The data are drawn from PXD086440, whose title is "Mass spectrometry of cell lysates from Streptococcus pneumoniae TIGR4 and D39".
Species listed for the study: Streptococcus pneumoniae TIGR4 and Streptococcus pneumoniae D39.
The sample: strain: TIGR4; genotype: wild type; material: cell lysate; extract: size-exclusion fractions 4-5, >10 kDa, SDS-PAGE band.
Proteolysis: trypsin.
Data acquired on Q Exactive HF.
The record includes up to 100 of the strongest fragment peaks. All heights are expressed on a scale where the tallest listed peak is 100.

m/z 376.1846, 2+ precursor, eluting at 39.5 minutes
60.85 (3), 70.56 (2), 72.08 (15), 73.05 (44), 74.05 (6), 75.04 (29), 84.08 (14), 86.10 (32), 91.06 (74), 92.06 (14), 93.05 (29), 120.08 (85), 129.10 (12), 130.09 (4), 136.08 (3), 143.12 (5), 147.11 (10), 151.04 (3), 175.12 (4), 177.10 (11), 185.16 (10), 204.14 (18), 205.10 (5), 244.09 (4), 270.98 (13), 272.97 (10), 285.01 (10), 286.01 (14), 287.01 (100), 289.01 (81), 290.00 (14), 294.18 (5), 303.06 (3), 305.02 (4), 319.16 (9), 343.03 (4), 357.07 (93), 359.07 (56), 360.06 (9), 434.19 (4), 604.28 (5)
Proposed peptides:
1. FGLDDGK, 0.99
Precursor error: -0.2 ppm
Backbone bonds with an ion: 5 of 6
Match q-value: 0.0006
Neutral mass: 750.355 Da
Peak annotations: 84.08 K-NH3 immonium; 86.10 L/I immonium; 120.08 F immonium; 129.10 y1-H2O; 130.09 y1-NH3; 147.11 y1; 177.10 a2; 204.14 y2; 205.10 b2; 319.16 y3; 434.19 y4